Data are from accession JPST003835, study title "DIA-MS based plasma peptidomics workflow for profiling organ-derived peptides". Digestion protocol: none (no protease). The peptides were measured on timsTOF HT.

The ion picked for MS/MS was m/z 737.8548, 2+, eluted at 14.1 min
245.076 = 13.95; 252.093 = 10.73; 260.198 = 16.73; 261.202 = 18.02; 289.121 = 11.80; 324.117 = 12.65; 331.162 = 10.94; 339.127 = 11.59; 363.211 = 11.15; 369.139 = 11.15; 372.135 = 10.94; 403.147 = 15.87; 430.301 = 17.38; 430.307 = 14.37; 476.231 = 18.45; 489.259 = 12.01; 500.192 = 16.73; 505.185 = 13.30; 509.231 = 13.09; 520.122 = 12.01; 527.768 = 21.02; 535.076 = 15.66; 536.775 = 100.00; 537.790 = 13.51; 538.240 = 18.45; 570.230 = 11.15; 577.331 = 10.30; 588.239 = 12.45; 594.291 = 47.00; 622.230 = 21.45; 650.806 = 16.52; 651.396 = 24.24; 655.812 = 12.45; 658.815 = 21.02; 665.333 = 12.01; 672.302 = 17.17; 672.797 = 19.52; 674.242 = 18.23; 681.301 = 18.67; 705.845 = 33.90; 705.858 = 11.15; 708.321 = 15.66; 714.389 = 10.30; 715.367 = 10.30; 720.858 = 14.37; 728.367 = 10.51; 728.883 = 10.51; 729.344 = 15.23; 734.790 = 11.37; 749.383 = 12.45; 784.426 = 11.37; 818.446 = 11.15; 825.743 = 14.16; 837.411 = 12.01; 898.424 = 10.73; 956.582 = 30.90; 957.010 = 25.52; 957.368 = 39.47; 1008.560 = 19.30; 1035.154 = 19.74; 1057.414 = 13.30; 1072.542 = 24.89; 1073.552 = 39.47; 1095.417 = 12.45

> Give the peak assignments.
260.198 is y2 +KI, 430.301 is y4 +GI, 577.331 is y5 +M(ox), 714.389 is y6 +H, 1072.542 is y10, 536.775 is y10²⁺, 594.291 is y11²⁺ +D, 658.815 is y12²⁺ +E, 403.147 is b4, 500.192 is b5 +P, 672.302 is b13²⁺, 527.768 is y10-H2O²⁺, 705.845 is p-CH4SO²⁺, 729.344 is p-NH3²⁺, 372.135 is internal SHM(ox), 672.797 is b13²⁺+i

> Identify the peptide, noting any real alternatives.
SAEDPSSSHM(ox)GIKI
Certainty: good, 90%

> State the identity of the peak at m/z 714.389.
The ion y6 gives the peak at m/z 714.389; it corresponds to the last 6 residues (HMGIKI), charge 1+.